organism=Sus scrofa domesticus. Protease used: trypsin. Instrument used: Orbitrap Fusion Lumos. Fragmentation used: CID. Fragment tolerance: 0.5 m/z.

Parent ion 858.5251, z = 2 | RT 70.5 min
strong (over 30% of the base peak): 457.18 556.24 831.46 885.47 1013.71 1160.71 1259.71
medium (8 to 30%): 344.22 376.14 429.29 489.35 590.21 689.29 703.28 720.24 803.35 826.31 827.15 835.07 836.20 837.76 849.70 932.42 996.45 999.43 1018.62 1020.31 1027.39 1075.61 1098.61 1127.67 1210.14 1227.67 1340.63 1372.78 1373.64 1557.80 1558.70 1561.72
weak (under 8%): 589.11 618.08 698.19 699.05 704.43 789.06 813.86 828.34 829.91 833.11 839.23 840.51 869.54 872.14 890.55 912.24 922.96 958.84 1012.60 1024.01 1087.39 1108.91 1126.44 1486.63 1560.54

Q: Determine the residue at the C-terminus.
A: Lysine, i.e. K.

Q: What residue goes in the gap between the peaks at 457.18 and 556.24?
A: The match is valine (V): gap 99.06, residue mass 99.07.

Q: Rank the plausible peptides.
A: (tmt)-NLVFQPVAELK(tmt)
Confidence in the match: 99%
Other candidates: n/a

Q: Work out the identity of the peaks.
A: b1 (344.22) | y1 (376.14) | a2 (429.29) | b2 (457.18) | y2 (489.35) | b3 (556.24) | y4 (689.29) | b4 (703.28) | b4 M+1 (704.43) | b5 (831.46) | precursor-H2O²⁺ (849.70) | y6 (885.47) | y7 (1013.71) | b8 (1098.61) | y8 (1160.71) | b9 (1227.67) | y9 (1259.71) | b10 (1340.63) | y10 (1372.78) | y10 M+1 (1373.64)

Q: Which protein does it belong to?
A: ATP-dependent 6-phosphofructokinase (A0A8D1ILM2), residues 826 to 836; number of other genes with the same peptide: 16.

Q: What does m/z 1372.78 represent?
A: The ion y10 gives the peak at m/z 1372.78; it corresponds to the last 10 residues (LVFQPVAELK), charge 1+.

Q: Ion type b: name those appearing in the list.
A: b1, b2, b3, b4, b5, b8, b9 and b10.

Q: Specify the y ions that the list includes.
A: y1, y2, y4, y6, y7, y8, y9 and y10.